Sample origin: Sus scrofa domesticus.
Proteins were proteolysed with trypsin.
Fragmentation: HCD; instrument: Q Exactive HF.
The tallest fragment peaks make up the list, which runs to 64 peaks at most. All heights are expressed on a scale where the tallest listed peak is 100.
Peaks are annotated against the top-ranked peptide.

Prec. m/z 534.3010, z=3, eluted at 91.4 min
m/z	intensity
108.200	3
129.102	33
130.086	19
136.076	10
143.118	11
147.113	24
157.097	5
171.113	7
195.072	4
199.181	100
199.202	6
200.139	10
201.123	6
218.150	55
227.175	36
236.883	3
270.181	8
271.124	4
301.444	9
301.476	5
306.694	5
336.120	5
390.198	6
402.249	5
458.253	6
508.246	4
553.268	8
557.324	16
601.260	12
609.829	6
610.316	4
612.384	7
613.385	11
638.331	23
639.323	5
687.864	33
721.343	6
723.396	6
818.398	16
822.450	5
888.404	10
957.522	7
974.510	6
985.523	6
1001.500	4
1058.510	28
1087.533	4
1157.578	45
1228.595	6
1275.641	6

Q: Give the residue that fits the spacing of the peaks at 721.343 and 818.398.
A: A gap of 97.055 fits proline (P), residue mass 97.053.

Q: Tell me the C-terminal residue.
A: Lysine, written K.

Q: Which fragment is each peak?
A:
199.18 a2
218.15 y2
227.18 b2
687.86 y13²⁺
129.10 y1-H2O
147.11 y1
638.33 y12²⁺
130.09 y1-NH3
818.40 y8
601.26 internal PPAYGD
143.12 internal GL-CO
136.08 immonium Y
200.14 y2-H2O
553.27 y5
270.18 internal IVG
171.11 internal GL
201.12 y2-NH3
458.25 internal GLMR
390.20 y4
609.83 y11²⁺
974.51 y9
1275.64 y12
721.34 y7
336.12 internal YGD
157.10 internal VG
1087.53 y10-H2O

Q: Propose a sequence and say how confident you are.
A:
* LIVGLMRPPAYGDAK, 0.99

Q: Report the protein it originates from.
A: Annexin (A0A8D1TFV6), residues 85 to 99 (other genes whose proteins hold it: 36).

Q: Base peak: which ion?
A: For m/z 199.181, the assignment is a2: the first 2 residues (LI), charge 1+, minus CO.

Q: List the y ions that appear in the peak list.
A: y1, y2, y4, y5, y7, y8, y9, y11, y12 and y13.